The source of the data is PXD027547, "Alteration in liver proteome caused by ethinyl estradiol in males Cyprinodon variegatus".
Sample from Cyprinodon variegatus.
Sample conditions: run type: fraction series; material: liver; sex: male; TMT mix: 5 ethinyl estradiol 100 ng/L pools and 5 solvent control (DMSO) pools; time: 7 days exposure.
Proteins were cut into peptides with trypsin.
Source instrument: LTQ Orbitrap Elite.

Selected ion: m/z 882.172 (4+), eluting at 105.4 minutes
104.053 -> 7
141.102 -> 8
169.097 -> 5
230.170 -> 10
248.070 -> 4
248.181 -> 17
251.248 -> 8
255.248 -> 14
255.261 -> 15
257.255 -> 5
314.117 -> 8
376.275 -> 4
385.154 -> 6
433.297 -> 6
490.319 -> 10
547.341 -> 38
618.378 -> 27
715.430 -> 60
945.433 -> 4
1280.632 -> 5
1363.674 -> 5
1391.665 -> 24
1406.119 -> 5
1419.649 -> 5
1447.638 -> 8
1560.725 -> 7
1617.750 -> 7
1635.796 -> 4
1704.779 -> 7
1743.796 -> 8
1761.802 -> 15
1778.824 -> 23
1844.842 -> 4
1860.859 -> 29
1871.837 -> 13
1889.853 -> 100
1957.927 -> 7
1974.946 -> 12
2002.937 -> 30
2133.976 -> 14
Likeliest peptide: [TMT6plex]-C[Carbamidomethyl]GLAN[Ammonia-loss]PHTSHC[Carbamidomethyl]LGSGQIMISC[Carbamidomethyl]MGEPAGGGK[TMT6plex] (very weak)
Measured neutral mass: 3524.659 Da
Matched peaks: 376.275 y1, 433.297 y2, 490.319 y3, 547.341 y4, 618.378 y5, 715.430 y6, 1447.638 b11, 1560.725 b12, 1617.750 b13, 1704.779 b14, 1761.802 b15, 1889.853 b16, 945.433 b16²⁺, 2002.937 b17, 2133.976 b18, 1406.119 b24²⁺, 1743.796 b15-H2O, 1871.837 b16-H2O, 1419.649 a11, 1974.946 a17, 141.102 PA-CO internal, 169.097 PA internal, 248.070 SC[Carbamidomethyl] internal, 104.053 M immonium, 230.170 whole tag